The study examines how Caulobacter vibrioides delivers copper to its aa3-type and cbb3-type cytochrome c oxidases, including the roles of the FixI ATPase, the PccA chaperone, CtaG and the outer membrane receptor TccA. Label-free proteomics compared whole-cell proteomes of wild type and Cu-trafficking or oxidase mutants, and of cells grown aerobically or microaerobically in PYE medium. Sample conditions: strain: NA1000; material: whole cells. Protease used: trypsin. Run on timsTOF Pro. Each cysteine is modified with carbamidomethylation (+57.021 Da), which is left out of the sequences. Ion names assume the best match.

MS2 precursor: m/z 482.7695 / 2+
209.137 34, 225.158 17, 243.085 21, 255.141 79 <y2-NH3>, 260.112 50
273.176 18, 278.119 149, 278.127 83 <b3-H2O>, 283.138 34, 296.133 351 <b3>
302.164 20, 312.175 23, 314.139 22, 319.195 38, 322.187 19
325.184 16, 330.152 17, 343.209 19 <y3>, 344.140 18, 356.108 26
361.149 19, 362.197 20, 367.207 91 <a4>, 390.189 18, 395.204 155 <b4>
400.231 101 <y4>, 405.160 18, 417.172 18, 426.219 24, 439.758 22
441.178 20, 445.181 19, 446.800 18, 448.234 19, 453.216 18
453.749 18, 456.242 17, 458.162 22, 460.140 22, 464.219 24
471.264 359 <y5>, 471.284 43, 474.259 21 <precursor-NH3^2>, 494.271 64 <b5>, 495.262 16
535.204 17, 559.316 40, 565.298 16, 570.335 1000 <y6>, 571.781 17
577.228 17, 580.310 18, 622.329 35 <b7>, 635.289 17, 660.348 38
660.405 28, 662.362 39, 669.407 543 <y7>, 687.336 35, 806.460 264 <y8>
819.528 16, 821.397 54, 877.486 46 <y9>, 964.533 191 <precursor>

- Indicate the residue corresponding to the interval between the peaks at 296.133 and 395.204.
  Peak-to-peak difference 99.071; matches valine (V), residue mass 99.068.

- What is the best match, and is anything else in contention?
  SAHVVAGAPR
Conf.: 0.99

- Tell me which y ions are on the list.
  y3, y4, y5, y6, y7, y8 and y9.

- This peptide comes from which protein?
  Glycosyltransferase (CCNA_01068, A0A0H3C787), residues 19 to 28.

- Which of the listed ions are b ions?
  b3, b4, b5 and b7.

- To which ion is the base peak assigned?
  The m/z 570.335 peak is y6, meaning the last 6 residues (VAGAPR), charge 1+.